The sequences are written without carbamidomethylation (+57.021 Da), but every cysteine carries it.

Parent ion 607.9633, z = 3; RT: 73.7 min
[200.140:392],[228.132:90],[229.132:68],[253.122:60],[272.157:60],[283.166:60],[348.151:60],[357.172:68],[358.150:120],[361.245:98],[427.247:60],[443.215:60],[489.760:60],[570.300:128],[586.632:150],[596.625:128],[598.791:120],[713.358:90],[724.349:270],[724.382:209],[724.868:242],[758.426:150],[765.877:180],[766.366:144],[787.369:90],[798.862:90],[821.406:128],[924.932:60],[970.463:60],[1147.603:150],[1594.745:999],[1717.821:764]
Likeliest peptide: NLM(+15.99)GNEGLRPFCIER - 0.90
Molecular formula: C76H124N24O24S2
Monoisotopic mass: 1820.8662 Da
Mass error: +1.0 ppm
Bond coverage: 4 of 14
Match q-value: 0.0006
Protein: HECT-type E3 ubiquitin transferase (D915_007476, A0A4E0RLY9)
Residues: 365-379
Organism: Fasciola hepatica
Measured neutral mass: 1820.868 Da
Residues the ladder does not order: N1-L2, M3-E6, G7-R9, F11-R15
Ions assigned: a2 = 200.140 | b2 = 228.132 | b3-NH3 = 358.150 | precursor-CH4SO 3+ = 586.632 | y5 = 724.349 | y6 = 821.406 | y9 = 1147.603 | y13 = 1594.745

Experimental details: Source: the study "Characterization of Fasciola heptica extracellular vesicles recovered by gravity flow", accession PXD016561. Source organism: Fasciola hepatica. Proteins were digested with trypsin.